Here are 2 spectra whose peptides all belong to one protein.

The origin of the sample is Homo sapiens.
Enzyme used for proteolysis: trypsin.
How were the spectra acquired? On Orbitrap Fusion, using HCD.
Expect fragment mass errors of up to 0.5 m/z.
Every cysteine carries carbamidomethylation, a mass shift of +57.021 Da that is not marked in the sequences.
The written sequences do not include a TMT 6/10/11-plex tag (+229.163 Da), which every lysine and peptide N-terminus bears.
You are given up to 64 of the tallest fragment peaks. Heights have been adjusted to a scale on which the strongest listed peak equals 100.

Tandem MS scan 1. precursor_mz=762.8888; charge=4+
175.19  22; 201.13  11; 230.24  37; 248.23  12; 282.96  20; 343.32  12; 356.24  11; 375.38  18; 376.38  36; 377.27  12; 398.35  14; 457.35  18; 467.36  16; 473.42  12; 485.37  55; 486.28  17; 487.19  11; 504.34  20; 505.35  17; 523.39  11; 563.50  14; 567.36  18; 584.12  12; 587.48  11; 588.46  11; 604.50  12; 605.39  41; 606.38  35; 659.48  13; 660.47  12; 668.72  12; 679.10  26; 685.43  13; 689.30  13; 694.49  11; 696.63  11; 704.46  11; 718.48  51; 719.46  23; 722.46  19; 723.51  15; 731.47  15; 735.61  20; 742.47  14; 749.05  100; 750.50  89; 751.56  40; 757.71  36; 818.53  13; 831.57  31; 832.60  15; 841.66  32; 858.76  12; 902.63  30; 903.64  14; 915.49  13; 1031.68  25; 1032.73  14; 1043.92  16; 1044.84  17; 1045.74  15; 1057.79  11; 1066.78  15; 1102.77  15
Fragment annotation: y1 +R (175.19); y3 +TV (375.38); y4 +E (504.34); y5 +T (605.39); y6 +L (718.48); y7 +L (831.57); y8 +A (902.63); y9 +E (1031.68); y10 +A (1102.77); b2 +PA (398.35); b3 +S (485.37); b6 +PPA (750.50); b3-H2O (467.36); a3 (457.35); a6 (722.46); b3 13C (486.28); y6 13C (719.46); b6 13C (751.56); y7 13C (832.60); y8 13C (903.64); y9 13C (1032.73)
Suggested sequence: PASPPAPSGSQQGPEEEAAEALLTETVR (confidence 99%)

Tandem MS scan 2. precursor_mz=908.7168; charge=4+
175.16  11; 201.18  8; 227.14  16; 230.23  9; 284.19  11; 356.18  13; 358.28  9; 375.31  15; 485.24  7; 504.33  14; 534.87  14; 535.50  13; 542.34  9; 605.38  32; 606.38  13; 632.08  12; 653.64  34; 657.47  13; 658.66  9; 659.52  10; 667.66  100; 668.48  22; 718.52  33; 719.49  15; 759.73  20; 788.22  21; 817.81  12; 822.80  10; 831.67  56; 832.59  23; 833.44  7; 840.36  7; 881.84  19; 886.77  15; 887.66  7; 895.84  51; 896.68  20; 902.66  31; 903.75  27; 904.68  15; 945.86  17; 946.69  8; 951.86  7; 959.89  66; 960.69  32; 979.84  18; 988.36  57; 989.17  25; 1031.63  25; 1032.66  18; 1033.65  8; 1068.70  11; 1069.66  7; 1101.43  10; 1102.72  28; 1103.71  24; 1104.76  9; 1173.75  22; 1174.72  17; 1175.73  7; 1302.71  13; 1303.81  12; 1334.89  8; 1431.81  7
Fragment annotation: y1 +R (175.16); y3 +TV (375.31); y4 +E (504.33); y5 +T (605.38); y6 +L (718.52); y7 +L (831.67); y8 +A (902.66); y9 +E (1031.63); y10 +A (1102.72); y11 +A (1173.75); y12 +E (1302.71); y13 +E (1431.81); b1 +Q (358.28); b3 +AL (542.34); b4 +D (657.47); b8 (1068.70); b8++ (534.87); b10++ +PP (632.08); b11++ +A (667.66); b13++ +PS (759.73); b14++ +G (788.22); b16++ +SQ (895.84); b17++ +Q (959.89); b18++ +G (988.36); b16-H2O++ (886.77); b20++ or y21++ (1101.43); y5 13C (606.38); y6 13C (719.49); y7 13C (832.59); y9 13C (1032.66); b8 13C (1069.66); y10 13C (1103.71); y11 13C (1174.72); y12 13C (1303.81)
Suggested sequence: QALDRPASPPAPSGSQQGPEEEAAEALLTETVR (confidence 99%)

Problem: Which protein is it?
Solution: Neurosecretory protein VGF (VGF, O15240).

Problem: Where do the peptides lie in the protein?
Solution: QALDRPASPPAPSGSQQGPEEEAAEALLTETVR (88-120), PASPPAPSGSQQGPEEEAAEALLTETVR (93-120).

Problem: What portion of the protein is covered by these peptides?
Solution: That is 33 of 615 residues, so 5%.